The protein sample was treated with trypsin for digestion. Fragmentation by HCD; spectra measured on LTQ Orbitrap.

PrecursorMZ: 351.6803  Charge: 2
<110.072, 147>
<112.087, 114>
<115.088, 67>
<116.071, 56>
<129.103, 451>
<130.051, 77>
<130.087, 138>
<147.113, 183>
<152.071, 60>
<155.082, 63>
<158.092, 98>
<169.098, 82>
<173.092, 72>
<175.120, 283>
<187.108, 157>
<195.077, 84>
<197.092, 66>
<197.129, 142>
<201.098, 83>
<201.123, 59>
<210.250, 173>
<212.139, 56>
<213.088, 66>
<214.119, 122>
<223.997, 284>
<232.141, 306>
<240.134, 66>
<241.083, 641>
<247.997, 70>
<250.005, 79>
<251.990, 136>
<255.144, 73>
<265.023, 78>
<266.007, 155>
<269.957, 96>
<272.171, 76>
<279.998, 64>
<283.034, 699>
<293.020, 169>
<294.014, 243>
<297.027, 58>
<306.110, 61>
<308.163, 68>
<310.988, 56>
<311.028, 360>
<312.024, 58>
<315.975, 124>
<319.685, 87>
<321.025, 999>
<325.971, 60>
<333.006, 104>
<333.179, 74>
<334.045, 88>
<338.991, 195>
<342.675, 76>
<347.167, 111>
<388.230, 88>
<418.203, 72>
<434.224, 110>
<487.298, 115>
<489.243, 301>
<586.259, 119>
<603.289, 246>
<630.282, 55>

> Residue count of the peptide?
The peptide has 7 residues.

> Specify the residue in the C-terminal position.
It is arginine (R).

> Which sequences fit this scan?
VNAADGR (0.99)

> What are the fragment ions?
y2 232.141; y5 489.243; y1 175.120; y6 603.289; b2 214.119; y6-17 586.259; Imm-R-17 112.087; y3 347.167; y1-17 158.092; parent-18^2+ 342.675; y4 418.203; b2-17 197.092

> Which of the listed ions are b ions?
b2.

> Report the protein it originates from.
Semaphorin-3C (SEMA3C, Q99985), residues 437 to 443.

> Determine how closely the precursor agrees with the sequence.
The deviation from the calculated m/z of 351.6801 is +0.6 ppm.

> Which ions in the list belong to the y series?
y1, y2, y3, y4, y5 and y6.